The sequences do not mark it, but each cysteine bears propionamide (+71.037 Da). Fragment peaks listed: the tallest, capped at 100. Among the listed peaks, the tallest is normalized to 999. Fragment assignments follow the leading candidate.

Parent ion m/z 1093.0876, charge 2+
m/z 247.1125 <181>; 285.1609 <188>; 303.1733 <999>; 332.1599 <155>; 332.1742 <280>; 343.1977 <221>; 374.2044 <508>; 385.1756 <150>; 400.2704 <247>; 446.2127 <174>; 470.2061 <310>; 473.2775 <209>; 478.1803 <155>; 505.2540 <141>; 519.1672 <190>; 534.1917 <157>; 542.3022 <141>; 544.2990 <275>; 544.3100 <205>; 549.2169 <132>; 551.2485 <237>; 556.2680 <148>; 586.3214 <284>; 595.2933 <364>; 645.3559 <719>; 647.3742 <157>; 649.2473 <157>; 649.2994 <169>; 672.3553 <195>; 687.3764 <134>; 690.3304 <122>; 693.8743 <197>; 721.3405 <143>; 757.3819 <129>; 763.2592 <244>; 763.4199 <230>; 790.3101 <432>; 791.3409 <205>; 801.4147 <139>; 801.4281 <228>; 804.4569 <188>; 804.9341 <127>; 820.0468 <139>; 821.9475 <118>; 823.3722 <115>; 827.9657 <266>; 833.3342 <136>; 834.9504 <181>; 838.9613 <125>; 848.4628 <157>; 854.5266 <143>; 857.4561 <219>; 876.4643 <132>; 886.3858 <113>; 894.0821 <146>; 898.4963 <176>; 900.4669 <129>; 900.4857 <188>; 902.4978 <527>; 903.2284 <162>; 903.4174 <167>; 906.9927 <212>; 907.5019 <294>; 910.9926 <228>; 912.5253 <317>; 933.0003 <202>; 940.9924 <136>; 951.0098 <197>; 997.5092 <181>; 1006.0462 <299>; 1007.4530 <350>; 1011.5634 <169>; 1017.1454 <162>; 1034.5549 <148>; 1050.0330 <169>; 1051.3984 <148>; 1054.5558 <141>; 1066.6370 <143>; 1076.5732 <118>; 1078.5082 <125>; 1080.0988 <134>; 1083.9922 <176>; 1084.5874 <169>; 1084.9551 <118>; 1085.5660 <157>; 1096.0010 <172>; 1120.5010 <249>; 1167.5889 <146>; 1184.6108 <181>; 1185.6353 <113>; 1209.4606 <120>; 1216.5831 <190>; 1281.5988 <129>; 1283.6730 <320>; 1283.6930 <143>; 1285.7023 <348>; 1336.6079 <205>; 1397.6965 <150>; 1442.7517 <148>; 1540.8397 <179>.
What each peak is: none
Candidate peptides: unassigned
Measured neutral mass: 2184.161 Da

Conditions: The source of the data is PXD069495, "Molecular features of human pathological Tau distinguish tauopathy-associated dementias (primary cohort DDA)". This one is from Homo sapiens. The peptides come from proteins digested with trypsin. Tandem mass spectra were obtained on timsTOF Pro.